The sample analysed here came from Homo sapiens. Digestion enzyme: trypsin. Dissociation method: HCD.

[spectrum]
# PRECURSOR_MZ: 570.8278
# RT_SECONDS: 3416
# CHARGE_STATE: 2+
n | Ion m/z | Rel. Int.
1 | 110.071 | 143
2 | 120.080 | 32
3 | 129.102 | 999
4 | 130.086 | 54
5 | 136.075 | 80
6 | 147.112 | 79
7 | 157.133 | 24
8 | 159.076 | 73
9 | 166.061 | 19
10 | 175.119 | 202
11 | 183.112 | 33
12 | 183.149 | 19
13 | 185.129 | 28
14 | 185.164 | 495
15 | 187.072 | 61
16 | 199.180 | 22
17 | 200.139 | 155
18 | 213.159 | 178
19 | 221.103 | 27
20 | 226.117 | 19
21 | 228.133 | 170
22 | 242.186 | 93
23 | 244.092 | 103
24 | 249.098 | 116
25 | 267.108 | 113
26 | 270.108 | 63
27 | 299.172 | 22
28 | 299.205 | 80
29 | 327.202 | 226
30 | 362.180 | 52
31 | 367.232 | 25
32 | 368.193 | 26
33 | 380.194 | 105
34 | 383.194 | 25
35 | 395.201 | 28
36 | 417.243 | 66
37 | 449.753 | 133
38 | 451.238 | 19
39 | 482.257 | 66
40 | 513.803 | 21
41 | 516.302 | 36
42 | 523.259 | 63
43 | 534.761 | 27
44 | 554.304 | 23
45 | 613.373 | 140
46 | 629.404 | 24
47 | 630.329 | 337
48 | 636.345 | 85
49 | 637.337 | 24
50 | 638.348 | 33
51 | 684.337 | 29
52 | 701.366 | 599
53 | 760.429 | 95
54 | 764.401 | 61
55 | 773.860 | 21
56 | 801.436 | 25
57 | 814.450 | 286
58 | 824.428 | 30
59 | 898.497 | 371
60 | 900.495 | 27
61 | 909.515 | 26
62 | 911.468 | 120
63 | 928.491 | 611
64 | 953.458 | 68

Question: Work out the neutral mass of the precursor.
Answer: It is 1139.641 Da, since (m/z − 1.00728) × 2 gives that value.

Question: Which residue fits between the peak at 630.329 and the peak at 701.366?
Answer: The gap equals 71.037 and corresponds to alanine (A), which has a residue mass of 71.037.

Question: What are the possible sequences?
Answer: {"VLNLANNQVR": "very strong"}

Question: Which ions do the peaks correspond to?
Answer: y8 at 928.491; y6 at 701.366; a2 at 185.164; y5 at 630.329; y7 at 814.450; b3 at 327.202; y1 at 175.119; b2 at 213.159; internal LN at 228.133; internal LN-CO at 200.139; y8-NH3 at 911.468; a3 at 299.205; y6-NH3 at 684.337; internal LA at 185.129; internal LA-CO at 157.133; internal NLA at 299.172

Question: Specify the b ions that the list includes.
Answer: b2 and b3.